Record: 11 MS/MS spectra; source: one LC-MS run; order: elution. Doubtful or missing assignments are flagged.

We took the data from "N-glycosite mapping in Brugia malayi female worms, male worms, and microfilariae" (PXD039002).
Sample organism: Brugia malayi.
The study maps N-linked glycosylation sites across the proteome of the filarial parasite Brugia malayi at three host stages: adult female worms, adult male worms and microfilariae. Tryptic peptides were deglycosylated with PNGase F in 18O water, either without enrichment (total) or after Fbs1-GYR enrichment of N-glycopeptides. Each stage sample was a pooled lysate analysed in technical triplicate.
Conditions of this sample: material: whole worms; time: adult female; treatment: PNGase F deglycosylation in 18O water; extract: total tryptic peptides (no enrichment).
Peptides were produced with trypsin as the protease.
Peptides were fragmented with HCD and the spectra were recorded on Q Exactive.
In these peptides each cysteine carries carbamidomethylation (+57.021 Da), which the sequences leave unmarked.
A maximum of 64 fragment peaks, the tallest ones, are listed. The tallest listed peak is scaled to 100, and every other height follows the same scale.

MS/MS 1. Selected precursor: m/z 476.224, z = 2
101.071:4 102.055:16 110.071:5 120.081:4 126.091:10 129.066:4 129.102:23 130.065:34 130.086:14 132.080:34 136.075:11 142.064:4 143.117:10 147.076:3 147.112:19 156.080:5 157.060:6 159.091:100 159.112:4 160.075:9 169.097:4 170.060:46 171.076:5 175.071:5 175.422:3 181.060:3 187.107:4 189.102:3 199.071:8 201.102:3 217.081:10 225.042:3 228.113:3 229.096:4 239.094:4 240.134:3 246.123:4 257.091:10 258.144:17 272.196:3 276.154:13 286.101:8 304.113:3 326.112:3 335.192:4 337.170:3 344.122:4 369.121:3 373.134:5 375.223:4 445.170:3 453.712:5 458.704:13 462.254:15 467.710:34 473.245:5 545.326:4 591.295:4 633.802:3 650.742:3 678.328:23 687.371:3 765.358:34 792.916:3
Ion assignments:
147.11: y1
276.15: y2
375.22: y3
462.25: y4
591.30: y5
678.33: y6
765.36: y7
129.10: y1-H2O
130.09: y1-NH3
258.14: y2-H2O
246.12: a2
467.71: p-NH3 2+
147.08: int. SS-CO
157.06: int. SS-H2O
159.11: int. SV-CO
169.10: int. SV-H2O
175.07: int. SS
187.11: int. SV
199.07: int. SE-H2O
217.08: int. SE
286.10: int. SSE-H2O
304.11: int. SSE
102.06: imm E
159.09: imm W
Assignment: WSSESVEK
ID confidence: 0.99
Intensity explained: 56%
Neutral mass: 950.433 Da
Cleavage: one end was not made by the enzyme

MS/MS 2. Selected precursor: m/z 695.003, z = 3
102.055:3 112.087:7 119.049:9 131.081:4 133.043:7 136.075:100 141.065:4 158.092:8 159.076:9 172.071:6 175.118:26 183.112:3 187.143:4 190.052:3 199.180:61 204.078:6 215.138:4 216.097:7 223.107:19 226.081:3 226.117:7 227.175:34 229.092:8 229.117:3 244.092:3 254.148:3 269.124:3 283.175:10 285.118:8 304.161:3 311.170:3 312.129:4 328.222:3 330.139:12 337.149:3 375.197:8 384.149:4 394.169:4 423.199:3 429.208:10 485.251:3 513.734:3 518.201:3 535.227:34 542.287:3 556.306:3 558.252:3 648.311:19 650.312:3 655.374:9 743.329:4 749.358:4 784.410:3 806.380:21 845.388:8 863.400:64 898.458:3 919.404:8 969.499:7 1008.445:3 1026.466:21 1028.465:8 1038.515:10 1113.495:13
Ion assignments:
175.12: y1
304.16: y2
375.20: y3
535.23: y4
648.31: y5
749.36: y6
806.38: y7
863.40: y8
1026.47: y9
513.73: y9 2+
1113.50: y10
227.18: b2
328.22: b3
556.31: b6
655.37: b7
784.41: b8
898.46: b9
969.50: b10
158.09: y1-NH3
518.20: y4-NH3
845.39: y8-H2O
423.20: y8-H2O 2+
1008.45: y9-H2O
919.40: y18-H2O 2+
1038.52: b11-H2O
199.18: a2
131.08: int. TG-CO
141.07: int. TG-H2O
159.08: int. TG
172.07: int. GN
187.14: int. IT-CO
215.14: int. IT
216.10: int. TGG
226.08: int. EN-H2O
229.09: int. GGN
229.12: int. VE
244.09: int. EN
330.14: int. TGGN
102.06: imm E
112.09: imm R-NH3
133.04: imm C(cam)
136.08: imm Y
Assignment: IITGGNVENASYGGTICAER selected as M+1
ID confidence: 0.99
Intensity explained: 82%
Neutral mass: 2081.987 Da (M+1 peak)

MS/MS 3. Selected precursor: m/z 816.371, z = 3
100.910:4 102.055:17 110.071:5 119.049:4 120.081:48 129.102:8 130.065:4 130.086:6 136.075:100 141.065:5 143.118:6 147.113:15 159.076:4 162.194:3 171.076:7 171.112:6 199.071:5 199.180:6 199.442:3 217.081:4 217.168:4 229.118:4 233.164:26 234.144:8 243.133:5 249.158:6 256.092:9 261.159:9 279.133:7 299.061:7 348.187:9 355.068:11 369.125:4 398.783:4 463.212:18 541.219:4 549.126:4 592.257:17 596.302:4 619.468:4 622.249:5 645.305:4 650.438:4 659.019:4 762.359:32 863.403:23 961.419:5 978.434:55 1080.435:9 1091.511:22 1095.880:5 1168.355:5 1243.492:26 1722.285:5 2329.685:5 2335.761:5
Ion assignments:
147.11: y1
234.14: y2
348.19: y3
463.21: y4
592.26: y5
762.36: y7
863.40: y8
978.43: y9
1091.51: y10
261.16: b2
129.10: y1-H2O
130.09: y1-NH3
233.16: a2
141.07: int. GT-H2O
143.12: int. GL-CO
159.08: int. GT
171.11: int. GL
199.07: int. TD-H2O
217.08: int. TD
229.12: int. ID
243.13: int. LE
102.06: imm E
120.08: imm F
136.08: imm Y
Assignment: FLENGTDN(+0.98)GEYLIDTGLEDNSK selected as M+2
ID confidence: 0.45
Lower-ranked matches: FLEN(+0.98)GTDNGEYLIDTGLEDNSK selected as M+2 (prob. 0.45)
Neutral mass: 2446.091 Da (M+2 peak)

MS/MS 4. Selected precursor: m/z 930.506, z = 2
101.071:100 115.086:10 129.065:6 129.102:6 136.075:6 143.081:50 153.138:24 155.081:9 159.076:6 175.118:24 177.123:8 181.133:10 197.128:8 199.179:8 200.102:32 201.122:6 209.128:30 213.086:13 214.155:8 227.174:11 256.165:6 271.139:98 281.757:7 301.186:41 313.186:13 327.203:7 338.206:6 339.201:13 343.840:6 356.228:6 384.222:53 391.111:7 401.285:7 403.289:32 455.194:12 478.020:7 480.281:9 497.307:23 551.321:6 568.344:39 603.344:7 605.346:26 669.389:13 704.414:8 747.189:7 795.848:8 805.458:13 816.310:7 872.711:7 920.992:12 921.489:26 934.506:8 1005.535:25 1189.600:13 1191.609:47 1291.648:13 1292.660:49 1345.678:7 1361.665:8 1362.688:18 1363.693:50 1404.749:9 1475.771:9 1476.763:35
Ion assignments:
175.12: y1
401.29: y3
603.34: y5
1189.60: y11
143.08: b2
271.14: b3
384.22: b4
497.31: b5
568.34: b6
669.39: b7
480.28: b5-NH3
551.32: b6-NH3
115.09: a2
356.23: a4
313.19: int. AQI
101.07: imm Q
Assignment: AAQILATGEAETVSDLLR selected as M+2
ID confidence: 0.99
Intensity explained: 39%
Neutral mass: 1858.997 Da (M+2 peak)

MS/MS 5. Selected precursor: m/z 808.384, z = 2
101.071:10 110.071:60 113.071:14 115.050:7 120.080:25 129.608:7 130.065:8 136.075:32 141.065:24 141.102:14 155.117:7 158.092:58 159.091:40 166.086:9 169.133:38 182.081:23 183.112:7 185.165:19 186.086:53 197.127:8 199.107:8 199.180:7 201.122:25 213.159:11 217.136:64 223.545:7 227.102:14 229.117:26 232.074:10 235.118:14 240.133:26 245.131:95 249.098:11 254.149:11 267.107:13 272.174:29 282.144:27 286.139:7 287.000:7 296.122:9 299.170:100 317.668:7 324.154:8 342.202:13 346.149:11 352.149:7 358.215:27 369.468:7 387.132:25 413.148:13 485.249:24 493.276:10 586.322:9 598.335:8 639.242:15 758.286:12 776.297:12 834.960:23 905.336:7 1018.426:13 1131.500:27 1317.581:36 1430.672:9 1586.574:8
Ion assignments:
182.08: y1
413.15: y3
639.24: y5
776.30: y6
905.34: y7
1018.43: y8
1131.50: y9
1317.58: y10
1430.67: y11
186.09: b2
299.17: b3
485.25: b4
598.34: b5
758.29: y6-H2O
282.14: b3-NH3
158.09: a2
199.11: int. PE-CO
227.10: int. PE
232.07: int. CA
235.12: int. HP
249.10: int. EH-H2O
267.11: int. EH
387.13: int. PEC
493.28: int. LLEH
110.07: imm H
136.08: imm Y
159.09: imm W
Assignment: NALWLLEHPECAY
ID confidence: 0.99
Intensity explained: 51%
Neutral mass: 1614.753 Da
Cleavage: one end was not made by the enzyme

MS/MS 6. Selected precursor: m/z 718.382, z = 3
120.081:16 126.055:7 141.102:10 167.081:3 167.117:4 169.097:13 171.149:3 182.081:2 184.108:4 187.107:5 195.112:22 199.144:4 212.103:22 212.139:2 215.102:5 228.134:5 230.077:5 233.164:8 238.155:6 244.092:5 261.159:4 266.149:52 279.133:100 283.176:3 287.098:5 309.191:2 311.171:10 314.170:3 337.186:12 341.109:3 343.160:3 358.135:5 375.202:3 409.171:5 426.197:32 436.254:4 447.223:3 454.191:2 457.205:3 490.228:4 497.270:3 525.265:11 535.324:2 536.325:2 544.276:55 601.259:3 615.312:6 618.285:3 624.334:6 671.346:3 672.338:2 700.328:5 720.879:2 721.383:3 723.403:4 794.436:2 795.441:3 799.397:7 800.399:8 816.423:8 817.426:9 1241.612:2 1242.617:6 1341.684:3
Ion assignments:
182.08: y1
279.13: y2
447.22: y4
544.28: y5
615.31: y6
261.16: b2
375.20: b3
490.23: b4
618.29: b6
816.42: b8
1241.61: b12
601.26: b6-NH3
700.33: b7-NH3
799.40: b8-NH3
233.16: a2
141.10: int. AP-CO
167.12: int. PP-CO
169.10: int. AP
171.15: int. VV-CO
184.11: int. PN-CO
187.11: int. VD-CO
195.11: int. PP
199.14: int. VV
212.10: int. PN
215.10: int. VD
228.13: int. LN
230.08: int. ND
244.09: int. DGA
266.15: int. APP
287.10: int. NDG
311.17: int. VPN
314.17: int. VDV
337.19: int. APPA
343.16: int. LND
358.14: int. NDGA
426.20: int. PNVD
525.27: int. PNVDV
624.33: int. PNVDVV
120.08: imm F
Assignment: FLNDGAVVPNVDVVVAPPAPY
ID confidence: 0.99
Intensity explained: 83%
Neutral mass: 2152.124 Da
Cleavage: one end was not made by the enzyme

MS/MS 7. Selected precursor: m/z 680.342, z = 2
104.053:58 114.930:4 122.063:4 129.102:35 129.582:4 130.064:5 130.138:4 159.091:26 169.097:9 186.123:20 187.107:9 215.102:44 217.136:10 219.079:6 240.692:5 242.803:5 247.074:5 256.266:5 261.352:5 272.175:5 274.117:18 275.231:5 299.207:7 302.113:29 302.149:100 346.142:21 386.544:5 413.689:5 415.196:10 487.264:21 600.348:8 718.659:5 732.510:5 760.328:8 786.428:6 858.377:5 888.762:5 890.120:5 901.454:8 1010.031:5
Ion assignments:
302.15: y2
487.26: y4
600.35: y5
786.43: y6
901.45: y7
215.10: b2
346.14: b3
760.33: b6
187.11: a2
186.12: int. GK
219.08: int. DM-CO
247.07: int. DM
274.12: int. DW-CO
299.21: int. LGK
302.11: int. DW
415.20: int. IDW
104.05: imm M
159.09: imm W
Assignment: VDMIDWLGKPW
ID confidence: 0.99
Intensity explained: 74%
Neutral mass: 1358.669 Da
Cleavage: one end was not made by the enzyme

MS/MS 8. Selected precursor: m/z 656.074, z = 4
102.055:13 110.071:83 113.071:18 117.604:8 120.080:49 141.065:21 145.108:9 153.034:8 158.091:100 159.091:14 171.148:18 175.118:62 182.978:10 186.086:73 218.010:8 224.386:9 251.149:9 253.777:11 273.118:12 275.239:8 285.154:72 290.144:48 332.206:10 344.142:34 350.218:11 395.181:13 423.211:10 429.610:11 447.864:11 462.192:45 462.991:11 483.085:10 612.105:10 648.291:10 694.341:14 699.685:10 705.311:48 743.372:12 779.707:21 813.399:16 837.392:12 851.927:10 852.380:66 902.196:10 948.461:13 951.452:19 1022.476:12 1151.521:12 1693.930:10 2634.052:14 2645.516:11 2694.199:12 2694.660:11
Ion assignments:
175.12: y1
290.14: y2
462.19: y4
648.29: y6
705.31: y7
852.38: y8
951.45: y9
1022.48: y10
1151.52: y11
779.71: y21 3+
186.09: b2
285.15: b3
273.12: y2-NH3
158.09: a2
251.15: int. LH
344.14: int. VED
350.22: int. HVL
395.18: int. AWH
423.21: int. WHV
102.06: imm E
110.07: imm H
120.08: imm F
159.09: imm W
Assignment: NAVVEDVAWHVLHEAVFGSVGDDR
ID confidence: 0.90
Intensity explained: 71%
Neutral mass: 2620.267 Da
Cleavage: one end was not made by the enzyme

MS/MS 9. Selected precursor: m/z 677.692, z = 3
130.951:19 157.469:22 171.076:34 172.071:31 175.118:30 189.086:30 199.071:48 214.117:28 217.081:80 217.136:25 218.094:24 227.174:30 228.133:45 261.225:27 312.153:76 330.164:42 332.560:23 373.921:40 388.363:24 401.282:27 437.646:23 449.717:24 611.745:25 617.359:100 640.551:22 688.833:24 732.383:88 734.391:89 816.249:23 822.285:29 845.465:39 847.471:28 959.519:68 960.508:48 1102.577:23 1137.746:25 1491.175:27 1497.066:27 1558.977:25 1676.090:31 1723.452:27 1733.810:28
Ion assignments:
175.12: y1
401.28: y3
617.36: y5
732.38: y6
845.47: y7
959.52: y8
217.08: b2
330.16: b3
199.07: b2-H2O
312.15: b3-H2O
189.09: a2
172.07: int. GN
214.12: int. NV
227.17: int. LI
228.13: int. IN
Assignment: ESLINMLGNVNLDSELLR selected as M+1
ID confidence: 0.90
Intensity explained: 49%
Neutral mass: 2030.054 Da (M+1 peak)

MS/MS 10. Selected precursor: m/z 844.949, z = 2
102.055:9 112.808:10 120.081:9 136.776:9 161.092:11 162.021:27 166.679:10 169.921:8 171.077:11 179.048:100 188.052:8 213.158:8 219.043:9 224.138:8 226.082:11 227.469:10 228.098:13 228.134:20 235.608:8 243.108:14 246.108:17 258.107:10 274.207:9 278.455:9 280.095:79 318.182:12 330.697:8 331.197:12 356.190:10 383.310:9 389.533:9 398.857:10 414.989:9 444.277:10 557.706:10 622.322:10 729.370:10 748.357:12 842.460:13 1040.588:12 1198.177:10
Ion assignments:
179.05: y1
280.10: y2
748.36: y6
246.11: b3
729.37: b8
842.46: b9
171.08: b2-H2O
228.10: b3-H2O
161.09: a2
213.16: int. LV
228.13: int. LN
243.11: int. NQ
258.11: int. DAA
356.19: int. LNQ
Assignment: TSGLLDAALVLNQLTC
ID confidence: 0.90
Intensity explained: 55%
Neutral mass: 1687.883 Da
Cleavage: one end was not made by the enzyme

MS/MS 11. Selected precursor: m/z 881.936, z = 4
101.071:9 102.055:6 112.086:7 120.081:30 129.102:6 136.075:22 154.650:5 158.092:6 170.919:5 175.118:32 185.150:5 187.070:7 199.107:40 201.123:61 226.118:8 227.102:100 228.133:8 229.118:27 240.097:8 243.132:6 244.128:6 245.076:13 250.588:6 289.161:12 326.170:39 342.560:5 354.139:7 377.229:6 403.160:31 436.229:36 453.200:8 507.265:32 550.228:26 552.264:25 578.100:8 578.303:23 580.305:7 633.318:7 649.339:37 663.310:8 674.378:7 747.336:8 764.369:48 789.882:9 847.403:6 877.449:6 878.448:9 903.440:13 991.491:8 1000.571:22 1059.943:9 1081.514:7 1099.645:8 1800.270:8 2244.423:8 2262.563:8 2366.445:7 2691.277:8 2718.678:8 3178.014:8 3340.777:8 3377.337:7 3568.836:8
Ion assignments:
175.12: y1
289.16: y2
436.23: y3
507.27: y4
578.30: y5
649.34: y6
764.37: y7
877.45: y8
991.49: y9
229.12: b2
326.17: b3
552.26: b5
1081.51: b19 2+
158.09: y1-NH3
747.34: y7-NH3
201.12: a2
187.07: int. DA
199.11: int. PE-CO
227.10: int. PE
228.13: int. NL
243.13: int. EL
244.13: int. KD
245.08: int. DE
453.20: int. PEPE
101.07: imm Q
102.06: imm E
112.09: imm R-NH3
120.08: imm F
878.45: y8 13C
Assignment: DLPEPEVPEKDDVDLLLDELEQNLDAAAFNR selected as M+2
ID confidence: 0.90
Intensity explained: 67%
Neutral mass: 3523.715 Da (M+2 peak)